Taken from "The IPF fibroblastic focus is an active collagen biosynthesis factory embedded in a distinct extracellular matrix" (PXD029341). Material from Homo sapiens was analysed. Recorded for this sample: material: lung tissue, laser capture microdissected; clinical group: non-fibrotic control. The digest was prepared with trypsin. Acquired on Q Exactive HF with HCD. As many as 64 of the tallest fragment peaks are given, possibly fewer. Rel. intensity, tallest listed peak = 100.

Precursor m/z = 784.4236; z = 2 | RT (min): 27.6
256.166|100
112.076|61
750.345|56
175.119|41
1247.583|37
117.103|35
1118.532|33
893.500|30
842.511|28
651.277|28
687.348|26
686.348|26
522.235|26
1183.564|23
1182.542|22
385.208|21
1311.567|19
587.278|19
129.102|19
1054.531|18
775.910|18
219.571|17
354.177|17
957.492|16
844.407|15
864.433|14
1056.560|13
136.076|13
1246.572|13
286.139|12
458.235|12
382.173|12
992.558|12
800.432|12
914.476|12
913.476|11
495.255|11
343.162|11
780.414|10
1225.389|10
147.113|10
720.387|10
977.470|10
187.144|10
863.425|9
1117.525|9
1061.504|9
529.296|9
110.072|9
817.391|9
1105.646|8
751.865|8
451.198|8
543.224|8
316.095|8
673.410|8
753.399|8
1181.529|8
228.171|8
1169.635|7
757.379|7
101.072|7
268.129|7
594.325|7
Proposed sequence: QGNVLVISHQAVM(ox)R (prob. 98%)
Mods: oxidation on M13
Chemical formula: C66H114N22O20S
Calculated mass: 1566.8300 Da
Precursor mass error: +1.7 ppm
Explained intensity: 21%
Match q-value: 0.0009
Protein: 6-phosphofructo-2-kinase/fructose-2,6-bisphosphatase 2 (PFKFB2, O60825)
Residues: 383-396
Observed mass: 1566.833 Da
Stretches of unproven order: G2-V4, H9-M13
What each peak is: a(1)+ 101.07, immonium H 110.07, y(1)+ 175.12, b(4)-NH3+ 382.17, b(5)-NH3+ 495.26, b(6)-NH3+ 594.33, y(13)++ 720.39, y(6)+ 757.38, precursor-NH3++ 775.91, y(7)-CH4SO+ 780.41, y(7)+ 844.41, y(8)-CH4SO+ 893.50, y(8)+ 957.49, y(9)-CH4SO+ 992.56, y(9)+ 1056.56, y(10)-CH4SO+ 1105.65, y(10)+ 1169.64